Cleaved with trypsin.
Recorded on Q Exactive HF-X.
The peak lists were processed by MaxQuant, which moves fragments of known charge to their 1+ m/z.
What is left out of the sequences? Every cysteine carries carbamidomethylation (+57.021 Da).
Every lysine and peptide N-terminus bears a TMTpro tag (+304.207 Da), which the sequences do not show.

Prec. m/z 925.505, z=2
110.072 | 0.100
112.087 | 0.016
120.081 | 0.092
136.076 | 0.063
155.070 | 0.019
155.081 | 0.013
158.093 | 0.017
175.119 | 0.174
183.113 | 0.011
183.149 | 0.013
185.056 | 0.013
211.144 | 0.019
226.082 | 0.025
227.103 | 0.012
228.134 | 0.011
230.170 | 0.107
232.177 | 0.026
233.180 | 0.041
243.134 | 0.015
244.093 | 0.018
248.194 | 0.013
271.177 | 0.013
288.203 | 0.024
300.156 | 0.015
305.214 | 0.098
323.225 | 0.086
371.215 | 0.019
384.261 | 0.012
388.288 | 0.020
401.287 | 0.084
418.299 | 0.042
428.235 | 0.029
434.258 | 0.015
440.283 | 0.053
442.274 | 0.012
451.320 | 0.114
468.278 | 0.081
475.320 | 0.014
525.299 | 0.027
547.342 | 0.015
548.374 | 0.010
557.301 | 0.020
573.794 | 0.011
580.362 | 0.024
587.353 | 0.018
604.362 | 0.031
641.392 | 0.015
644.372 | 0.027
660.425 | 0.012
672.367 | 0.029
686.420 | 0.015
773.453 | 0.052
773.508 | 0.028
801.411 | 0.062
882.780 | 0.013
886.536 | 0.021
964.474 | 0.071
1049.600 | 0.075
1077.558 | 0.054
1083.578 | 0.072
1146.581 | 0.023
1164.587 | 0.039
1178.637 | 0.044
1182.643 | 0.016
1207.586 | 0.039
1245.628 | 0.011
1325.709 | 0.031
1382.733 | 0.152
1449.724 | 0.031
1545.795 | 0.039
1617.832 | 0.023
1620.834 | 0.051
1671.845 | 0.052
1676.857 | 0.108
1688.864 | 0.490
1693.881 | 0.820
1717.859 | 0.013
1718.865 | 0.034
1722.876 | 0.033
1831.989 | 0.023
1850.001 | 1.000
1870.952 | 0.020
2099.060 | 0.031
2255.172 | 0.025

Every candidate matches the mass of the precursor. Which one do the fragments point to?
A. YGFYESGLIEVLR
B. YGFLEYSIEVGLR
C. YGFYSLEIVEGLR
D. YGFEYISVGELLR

The answer is D. Totals of matched b and y ions: 10 for A, 12 for B, 10 for C and 19 for D.

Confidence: confident, 99%
What each peak is: imm R-NH3 (112.09), imm F (120.08), imm Y (136.08), y1-NH3 (158.09), y1 (175.12), y2-NH3 (271.18), y2 (288.20), internal-GEL (300.16), intact tag (305.21), y3-NH3 (384.26), y3 (401.29), a1 (440.28), b1 (468.28), b2 (525.30), y5 (587.35), a3 (644.37), b3 (672.37), y6 (686.42), y7 (773.45), b4 (801.41), y8 (886.54), b5 (964.47), y9 (1049.60), b6 (1077.56), b7-H2O (1146.58), b7 (1164.59), y10 (1178.64), y11 (1325.71), y12 (1382.73), b10 (1449.72), prec (1850.00)